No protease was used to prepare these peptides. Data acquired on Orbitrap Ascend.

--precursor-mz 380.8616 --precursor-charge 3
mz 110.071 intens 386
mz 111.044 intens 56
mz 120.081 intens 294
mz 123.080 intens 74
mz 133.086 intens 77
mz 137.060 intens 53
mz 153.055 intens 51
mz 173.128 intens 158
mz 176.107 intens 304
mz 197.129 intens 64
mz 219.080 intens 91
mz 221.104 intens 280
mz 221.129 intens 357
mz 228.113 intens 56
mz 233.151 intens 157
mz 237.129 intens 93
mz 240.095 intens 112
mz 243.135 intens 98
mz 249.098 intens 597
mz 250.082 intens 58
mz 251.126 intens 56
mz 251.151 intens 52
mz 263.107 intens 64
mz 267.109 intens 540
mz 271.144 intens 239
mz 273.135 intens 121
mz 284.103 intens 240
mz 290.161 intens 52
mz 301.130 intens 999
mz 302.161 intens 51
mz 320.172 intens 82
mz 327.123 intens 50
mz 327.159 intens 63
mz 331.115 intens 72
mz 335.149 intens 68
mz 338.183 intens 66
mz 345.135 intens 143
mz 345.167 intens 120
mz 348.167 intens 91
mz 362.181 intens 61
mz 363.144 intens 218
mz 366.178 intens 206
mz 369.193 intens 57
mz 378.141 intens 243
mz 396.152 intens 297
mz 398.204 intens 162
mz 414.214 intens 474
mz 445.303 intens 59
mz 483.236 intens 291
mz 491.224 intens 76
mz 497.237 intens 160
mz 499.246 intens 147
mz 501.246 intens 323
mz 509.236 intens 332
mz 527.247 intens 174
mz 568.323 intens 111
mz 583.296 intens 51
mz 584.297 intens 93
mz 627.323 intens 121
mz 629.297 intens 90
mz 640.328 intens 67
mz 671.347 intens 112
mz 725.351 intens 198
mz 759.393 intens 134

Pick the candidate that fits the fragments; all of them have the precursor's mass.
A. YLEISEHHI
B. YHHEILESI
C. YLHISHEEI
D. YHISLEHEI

The answer is D. Count the b and y ions that match: 0 for A, 1 for B, 2 for C and 7 for D.

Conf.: 99%
Annotated peaks: 110.071 is imm H, 243.135 is y2-H2O, 251.126 is b4²⁺, 273.135 is a2, 301.130 is b2, 320.172 is int(HIS-H2O), 338.183 is int(HIS), 378.141 is int(EHE-H2O), 396.152 is int(EHE), 398.204 is y3, 414.214 is b3, 483.236 is b4-H2O, 501.246 is b4, 509.236 is y4-H2O, 527.247 is y4, 640.328 is y5